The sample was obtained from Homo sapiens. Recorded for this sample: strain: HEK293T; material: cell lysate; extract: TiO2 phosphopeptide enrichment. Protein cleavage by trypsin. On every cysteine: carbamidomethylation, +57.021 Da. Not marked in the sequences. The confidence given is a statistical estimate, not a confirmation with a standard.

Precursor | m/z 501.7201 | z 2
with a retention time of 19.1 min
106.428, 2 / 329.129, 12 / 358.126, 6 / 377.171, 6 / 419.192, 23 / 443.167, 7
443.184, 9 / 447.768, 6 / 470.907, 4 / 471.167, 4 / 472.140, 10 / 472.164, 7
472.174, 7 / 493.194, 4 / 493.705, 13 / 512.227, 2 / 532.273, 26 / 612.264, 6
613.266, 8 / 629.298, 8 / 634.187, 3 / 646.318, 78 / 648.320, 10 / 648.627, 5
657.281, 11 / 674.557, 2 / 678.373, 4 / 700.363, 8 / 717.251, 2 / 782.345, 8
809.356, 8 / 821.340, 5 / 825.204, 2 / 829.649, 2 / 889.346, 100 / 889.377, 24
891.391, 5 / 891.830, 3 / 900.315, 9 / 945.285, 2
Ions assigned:
419.192: y_3 +EDR
532.273: y_4 +I
646.318: y_5 +N
889.346: y_6 +Y[Phospho]
471.167: b_3 +IY[Phospho]N
629.298: y_5-17
329.129: a_2
443.167: a_3
Proposed sequence: IY[Phospho]NIEDR (confidence 0.95)
PTMs: phosphorylation on Y2
Elemental formula: C40H64N11O17P
Monoisotopic mass: 1001.4219 Da
Intensity explained: 56%
Bond coverage: 4 of 6
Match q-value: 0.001
Protein match: Lysine-specific demethylase 2A (KDM2A, Q9Y2K7)
Protein positions: 311-317
Measured neutral mass: 1001.426 Da
Residues whose order the peaks leave open: E5-R7